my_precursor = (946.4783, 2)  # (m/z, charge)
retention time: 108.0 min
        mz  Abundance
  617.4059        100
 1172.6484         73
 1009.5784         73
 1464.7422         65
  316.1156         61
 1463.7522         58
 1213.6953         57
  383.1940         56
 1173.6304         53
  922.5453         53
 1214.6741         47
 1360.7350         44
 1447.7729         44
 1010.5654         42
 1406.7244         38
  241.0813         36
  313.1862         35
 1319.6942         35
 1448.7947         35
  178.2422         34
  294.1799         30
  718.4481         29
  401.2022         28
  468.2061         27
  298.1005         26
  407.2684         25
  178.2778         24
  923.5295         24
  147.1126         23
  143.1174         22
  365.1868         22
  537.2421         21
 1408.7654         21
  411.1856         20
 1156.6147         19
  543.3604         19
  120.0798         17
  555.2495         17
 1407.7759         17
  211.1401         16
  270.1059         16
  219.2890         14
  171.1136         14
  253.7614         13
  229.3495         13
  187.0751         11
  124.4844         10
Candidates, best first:
1) EEGIGSFYSGFTPILFK, probability 99%
Mods: none
Monoisotopic mass: 1890.9404 Da
Mass error: +0.9 ppm
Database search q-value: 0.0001
Measured neutral mass: 1890.942 Da
Annotated peaks: 120.08 imm(F) | 143.12 internal-GI-CO | 147.11 y1 | 171.11 internal-GI | 241.08 b2-H2O | 294.18 y2 | 298.10 b3-H2O | 316.12 b3 | 407.27 y3 | 411.19 b4-H2O | 468.21 b5-H2O | 555.25 b6-H2O | 617.41 y5 | 718.45 y6 | 922.55 y8 | 1009.58 y9 | 1172.65 y10 | 1319.69 y11 | 1406.72 y12 | 1463.75 y13

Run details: Experimental condition: organism: Saccharomyces cerevisiae. The proteins had been digested by trypsin. Method used for fragmentation: HCD.